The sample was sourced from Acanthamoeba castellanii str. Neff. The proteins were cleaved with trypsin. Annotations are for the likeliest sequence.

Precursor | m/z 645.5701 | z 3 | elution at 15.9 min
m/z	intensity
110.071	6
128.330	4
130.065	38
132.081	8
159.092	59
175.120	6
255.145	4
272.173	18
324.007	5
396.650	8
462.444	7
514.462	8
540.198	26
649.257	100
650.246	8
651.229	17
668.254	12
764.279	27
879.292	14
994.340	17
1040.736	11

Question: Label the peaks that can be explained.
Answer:
175.120	y1
272.173	y2
649.257	y5
764.279	y6
879.292	y7
994.340	y8
540.198	b5
668.254	b6
255.145	y2-NH3
650.246	b6-H2O
651.229	b6-NH3
110.071	immonium H
159.092	immonium W

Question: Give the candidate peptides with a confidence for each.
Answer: QC[Carbamidomethyl]HGGQWSDDDGC[Carbamidomethyl]C[Carbamidomethyl]PR
Estimated probability: 0.99
Competing matches: none close